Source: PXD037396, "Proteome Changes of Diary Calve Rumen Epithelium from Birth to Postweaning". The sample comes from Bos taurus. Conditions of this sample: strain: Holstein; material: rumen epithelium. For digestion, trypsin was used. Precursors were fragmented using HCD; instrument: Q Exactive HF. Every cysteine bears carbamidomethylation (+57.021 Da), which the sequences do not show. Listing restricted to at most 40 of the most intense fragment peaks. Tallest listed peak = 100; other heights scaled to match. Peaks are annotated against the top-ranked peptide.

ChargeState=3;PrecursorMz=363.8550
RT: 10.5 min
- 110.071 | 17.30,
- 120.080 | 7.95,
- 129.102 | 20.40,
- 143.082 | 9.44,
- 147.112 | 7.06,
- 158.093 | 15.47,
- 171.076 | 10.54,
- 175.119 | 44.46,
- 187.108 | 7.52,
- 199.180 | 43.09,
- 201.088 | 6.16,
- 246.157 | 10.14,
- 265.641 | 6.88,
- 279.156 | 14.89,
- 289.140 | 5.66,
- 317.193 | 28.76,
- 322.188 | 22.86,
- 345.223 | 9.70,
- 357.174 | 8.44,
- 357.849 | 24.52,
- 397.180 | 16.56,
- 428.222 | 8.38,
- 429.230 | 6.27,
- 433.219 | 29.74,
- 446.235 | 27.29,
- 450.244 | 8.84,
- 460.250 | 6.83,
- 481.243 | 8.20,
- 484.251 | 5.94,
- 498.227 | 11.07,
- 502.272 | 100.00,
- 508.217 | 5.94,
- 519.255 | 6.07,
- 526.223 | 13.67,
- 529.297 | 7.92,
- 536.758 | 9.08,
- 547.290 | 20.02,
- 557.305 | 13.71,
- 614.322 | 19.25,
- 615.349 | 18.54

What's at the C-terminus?
The residue is arginine (R).

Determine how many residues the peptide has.
Peptide length = 8 residues.

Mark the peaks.
- 175.119: y1
- 322.188: y2
- 450.244: y3
- 547.290: y4
- 481.243: y7++
- 158.093: y1-NH3
- 433.219: y3-NH3
- 265.641: y4-NH3++
- 397.180: b3-NH3
- 526.223: b4-NH3
- 357.849: prec-H2O+++
- 120.080: imm(F)

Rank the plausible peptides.
QEREPQFR, 99%

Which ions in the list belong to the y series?
y1, y2, y3, y4 and y7.